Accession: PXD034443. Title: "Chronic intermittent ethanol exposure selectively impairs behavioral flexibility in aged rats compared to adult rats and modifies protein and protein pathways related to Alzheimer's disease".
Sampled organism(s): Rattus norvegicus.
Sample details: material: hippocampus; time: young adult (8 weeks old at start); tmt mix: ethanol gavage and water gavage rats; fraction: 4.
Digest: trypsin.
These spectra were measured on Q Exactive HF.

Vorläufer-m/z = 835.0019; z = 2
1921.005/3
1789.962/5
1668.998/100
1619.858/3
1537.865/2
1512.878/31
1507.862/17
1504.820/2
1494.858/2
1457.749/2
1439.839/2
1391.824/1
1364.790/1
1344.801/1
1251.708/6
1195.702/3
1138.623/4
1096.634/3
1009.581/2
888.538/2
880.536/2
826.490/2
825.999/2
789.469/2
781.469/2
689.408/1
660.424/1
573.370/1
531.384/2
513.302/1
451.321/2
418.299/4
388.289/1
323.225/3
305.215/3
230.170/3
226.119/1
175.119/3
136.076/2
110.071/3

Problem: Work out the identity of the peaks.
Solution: 175.119 -> y1 +R | 573.370 -> y5 | 781.469 -> y7 +HA | 880.536 -> y8 +V | 1009.581 -> y9 +E | 1138.623 -> y10 +E | 1251.708 -> y11 +I | 418.299 -> b1 +[TMTpro]-L | 531.384 -> b2 +I | 660.424 -> b3 +E | 789.469 -> b4 +E | 888.538 -> b5 +V | 513.302 -> b6^2 +H | 1096.634 -> b7 +A | 1195.702 -> b8 +V | 689.408 -> b10-H2O^2 | 825.999 -> p-H2O^2 | 826.490 -> p-NH3^2 | 1668.998 -> p | 110.071 -> imm H | 305.215 -> intact tag

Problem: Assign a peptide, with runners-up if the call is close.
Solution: [TMTpro]-LIEEVHAVVTVR
Chance of being right: 0.99

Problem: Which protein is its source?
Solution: AP-2 complex subunit sigma (Ap2s1, P62744), residues 31 to 42.

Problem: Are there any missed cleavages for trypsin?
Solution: The peptide contains none.

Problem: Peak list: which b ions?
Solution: b1, b2, b3, b4, b5, b6, b7 and b8.

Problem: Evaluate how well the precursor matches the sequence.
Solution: The theoretical m/z is 835.0020, which gives an error of -0.1 ppm.